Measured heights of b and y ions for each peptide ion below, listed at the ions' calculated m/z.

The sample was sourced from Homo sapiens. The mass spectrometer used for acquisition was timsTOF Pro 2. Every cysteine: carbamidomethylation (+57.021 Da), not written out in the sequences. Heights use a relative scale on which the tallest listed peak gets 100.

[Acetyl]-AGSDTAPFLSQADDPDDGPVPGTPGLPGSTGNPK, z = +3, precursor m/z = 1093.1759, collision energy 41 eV
415.230 100 y4
545.220 43 b6
640.336 92 y14²⁺
642.273 27 b7
757.384 60 y8
902.425 44 b9
987.974 91 y21²⁺
989.457 32 b10
1024.542 65 y11
1081.006 56 y23²⁺
1145.035 31 y24²⁺
1182.611 29 y13
1188.551 69 b12
1279.664 12 y14
1367.154 31 y28²⁺

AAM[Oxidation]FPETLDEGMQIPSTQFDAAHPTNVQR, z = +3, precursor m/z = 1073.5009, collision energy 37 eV
290.117 50 b3
437.185 61 b4
714.389 11 y6
877.412 54 b8
891.450 73 y16²⁺
992.439 42 b9
1049.510 63 y19²⁺
1465.193 100 y26²⁺

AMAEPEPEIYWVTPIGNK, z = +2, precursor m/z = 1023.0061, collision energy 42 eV
203.085 83 b2
261.156 52 y2
274.122 20 b3
318.177 20 y3
403.165 100 b4
500.217 18 b5
528.314 99 y5
629.260 81 b6
629.362 47 y6
728.430 46 y7
855.355 47 b8
914.509 35 y8
968.439 50 b9
1077.573 30 y9
1131.503 47 b10
1190.657 45 y10
1416.650 15 b12
1416.752 17 y12
1517.698 19 b13
1642.848 10 y14

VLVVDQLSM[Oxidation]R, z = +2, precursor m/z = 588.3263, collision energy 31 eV
213.160 40 b2
312.228 99 b3
409.186 60 y3
411.297 26 b4
522.270 24 y4
526.324 11 b5
650.329 10 y5
654.382 13 b6
765.356 97 y6
767.466 14 b7
864.424 100 y7
963.493 75 y8
1076.577 13 y9

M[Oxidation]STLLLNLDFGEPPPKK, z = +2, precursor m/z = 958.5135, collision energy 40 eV
336.122 46 b3
449.206 25 b4
562.291 100 b5
902.502 13 b8
1241.652 25 y11
1354.737 20 y12